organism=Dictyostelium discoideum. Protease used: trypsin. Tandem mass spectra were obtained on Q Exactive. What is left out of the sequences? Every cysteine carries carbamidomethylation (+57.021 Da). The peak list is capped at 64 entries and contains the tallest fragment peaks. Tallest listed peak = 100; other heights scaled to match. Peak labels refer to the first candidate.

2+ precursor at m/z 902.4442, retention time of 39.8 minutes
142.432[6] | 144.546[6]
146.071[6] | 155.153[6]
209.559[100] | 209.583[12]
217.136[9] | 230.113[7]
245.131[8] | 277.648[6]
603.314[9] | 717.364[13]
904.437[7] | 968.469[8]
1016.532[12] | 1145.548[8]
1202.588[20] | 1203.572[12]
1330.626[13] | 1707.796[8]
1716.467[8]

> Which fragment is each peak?
603.314 → y5
717.364 → y6 +N
1016.532 → y8 +LW
1145.548 → y9 +E
1202.588 → y10 +G
1330.626 → y11 +Q
245.131 → b2 +ML
217.136 → a2

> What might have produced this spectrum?
MLTQQGELWNSNINR [0.99]

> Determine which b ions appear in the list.
b2.

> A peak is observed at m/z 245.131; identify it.
The signal at m/z 245.131 corresponds to b2, namely the first 2 residues (ML), charge 1+.

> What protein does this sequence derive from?
Neutral ceramidase A (dcd2A, Q54BK2), residues 181 to 195.

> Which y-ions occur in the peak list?
y5, y6, y8, y9, y10 and y11.